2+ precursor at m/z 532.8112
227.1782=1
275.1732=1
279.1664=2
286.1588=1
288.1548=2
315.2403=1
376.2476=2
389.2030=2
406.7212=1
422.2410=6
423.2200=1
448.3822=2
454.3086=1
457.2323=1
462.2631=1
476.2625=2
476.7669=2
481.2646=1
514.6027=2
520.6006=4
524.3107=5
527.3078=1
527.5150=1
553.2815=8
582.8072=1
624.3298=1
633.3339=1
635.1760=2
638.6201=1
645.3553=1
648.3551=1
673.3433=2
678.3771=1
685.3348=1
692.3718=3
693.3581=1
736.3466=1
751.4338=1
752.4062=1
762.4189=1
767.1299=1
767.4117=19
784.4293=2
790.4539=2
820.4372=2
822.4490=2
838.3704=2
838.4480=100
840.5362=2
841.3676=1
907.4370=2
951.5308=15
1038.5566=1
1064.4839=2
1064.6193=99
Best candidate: LLAK(+86.04)MFGAK
Chance of being right: 90%
PTMs: hydroxyisobutyrylation on K4 | Monoisotopic mass: 1063.6100 Da | Error: -2.0 ppm | Matched intensity: 77% | Backbone bonds with an ion: 6 of 8 | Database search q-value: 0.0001 | From protein: Sister chromatid cohesion protein PDS5 homolog B (Pds5b, Q4VA53) | Protein positions: 295-303 | Taxon: Mus musculus | Measured neutral mass: 1063.608 Da | Order not fixed by the main ion series: G7-K9
Peak annotations: b2 = 227.18 | y3 = 275.17 | y4 = 422.24 | y5 = 553.28 | y6 = 767.41 | b6 = 790.45 | y7 = 838.45 | y8 = 951.53 | p = 1064.62

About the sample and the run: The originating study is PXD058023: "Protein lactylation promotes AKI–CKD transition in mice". Species: Mus musculus. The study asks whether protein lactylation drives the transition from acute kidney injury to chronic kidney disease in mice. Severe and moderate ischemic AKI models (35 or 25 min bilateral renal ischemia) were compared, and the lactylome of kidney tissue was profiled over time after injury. Conditions of this sample: material: kidney. Cleaved with trypsin. Source instrument: timsTOF Pro. Fragment peaks have been charge-reduced to 1+ wherever their charge could be determined.